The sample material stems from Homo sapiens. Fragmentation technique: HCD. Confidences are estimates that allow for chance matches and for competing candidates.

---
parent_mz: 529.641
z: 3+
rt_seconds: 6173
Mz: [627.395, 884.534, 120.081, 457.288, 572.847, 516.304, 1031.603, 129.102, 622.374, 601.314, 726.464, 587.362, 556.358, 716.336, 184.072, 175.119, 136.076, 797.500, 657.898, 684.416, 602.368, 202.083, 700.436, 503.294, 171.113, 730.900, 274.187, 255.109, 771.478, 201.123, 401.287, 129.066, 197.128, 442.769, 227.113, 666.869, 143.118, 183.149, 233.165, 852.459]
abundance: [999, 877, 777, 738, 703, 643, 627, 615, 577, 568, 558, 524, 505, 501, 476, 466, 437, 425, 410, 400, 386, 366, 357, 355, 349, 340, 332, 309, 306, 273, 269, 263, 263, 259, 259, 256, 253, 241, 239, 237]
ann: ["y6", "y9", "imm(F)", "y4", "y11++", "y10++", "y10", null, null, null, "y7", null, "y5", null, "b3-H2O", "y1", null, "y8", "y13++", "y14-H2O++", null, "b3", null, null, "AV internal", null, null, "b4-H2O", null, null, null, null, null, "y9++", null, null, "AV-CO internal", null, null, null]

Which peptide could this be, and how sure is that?
1) GGSAAVLFSAVAVGKPR [confident]

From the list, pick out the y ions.
y1, y4, y5, y6, y7, y8, y9, y10, y11 and y13.

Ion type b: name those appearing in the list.
b3.

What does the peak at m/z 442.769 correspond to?
You are looking at y9++ at m/z 442.769, which corresponds to the last 9 residues (SAVAVGKPR), charge 2+.

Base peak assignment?
m/z 627.395 represents y6, namely the last 6 residues (AVGKPR), charge 1+.